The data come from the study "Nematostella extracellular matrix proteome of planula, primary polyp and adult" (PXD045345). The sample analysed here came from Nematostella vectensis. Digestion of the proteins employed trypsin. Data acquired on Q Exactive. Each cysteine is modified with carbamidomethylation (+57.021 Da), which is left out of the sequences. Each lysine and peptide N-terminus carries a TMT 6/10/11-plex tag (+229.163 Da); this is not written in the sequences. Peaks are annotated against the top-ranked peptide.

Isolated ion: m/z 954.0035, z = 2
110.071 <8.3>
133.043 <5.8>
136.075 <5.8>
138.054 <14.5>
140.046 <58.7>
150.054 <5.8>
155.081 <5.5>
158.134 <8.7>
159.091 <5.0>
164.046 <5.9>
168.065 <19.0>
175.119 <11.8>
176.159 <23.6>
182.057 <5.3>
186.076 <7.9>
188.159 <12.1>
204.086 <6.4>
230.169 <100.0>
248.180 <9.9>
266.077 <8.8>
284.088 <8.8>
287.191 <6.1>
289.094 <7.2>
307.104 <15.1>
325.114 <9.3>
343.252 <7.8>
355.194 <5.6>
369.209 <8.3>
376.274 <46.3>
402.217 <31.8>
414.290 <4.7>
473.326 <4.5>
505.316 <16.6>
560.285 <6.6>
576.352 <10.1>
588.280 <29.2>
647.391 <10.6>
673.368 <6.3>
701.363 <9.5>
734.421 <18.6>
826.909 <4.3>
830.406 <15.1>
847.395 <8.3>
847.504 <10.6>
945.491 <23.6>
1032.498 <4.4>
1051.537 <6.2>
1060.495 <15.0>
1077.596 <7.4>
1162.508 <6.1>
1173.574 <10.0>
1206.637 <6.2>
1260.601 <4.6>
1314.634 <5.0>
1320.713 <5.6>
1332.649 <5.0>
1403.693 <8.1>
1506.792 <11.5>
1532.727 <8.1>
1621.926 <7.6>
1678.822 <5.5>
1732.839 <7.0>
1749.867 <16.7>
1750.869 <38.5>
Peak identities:
ion	m/z
y1 +K	376.274
y2 +E	505.316
y3 +A	576.352
y4 +A	647.391
y5 +S	734.421
y6 +I	847.504
y8 +TE	1077.596
y9 +E	1206.637
b1 +G	287.191
b2 +D	402.217
b4 +GE	588.280
b5 +I	701.363
b6 +E	830.406
b8 +TE	1060.495
b9 +I	1173.574
b10 +S	1260.601
a4	560.285
a5	673.368
a8	1032.498
p-NH3^2	945.491
whole tag	230.169
Proposed sequence: GDGEIETEISAAEK
Confidence in the match: near certain, 99%
Calculated monoisotopic mass: 1905.9937 Da; Error: -0.7 ppm; Explained intensity: 47%; Bonds covered: 11 of 13; Protein match: Polycystic kidney disease protein 1-like 2 (NEMVEDRAFT_v1g23673, A7S4T5); Protein positions: 230-243; Taxon: Nematostella vectensis; Neutral mass: 1905.992 Da; Order not fixed by the main ion series: G3-E4, T7-E8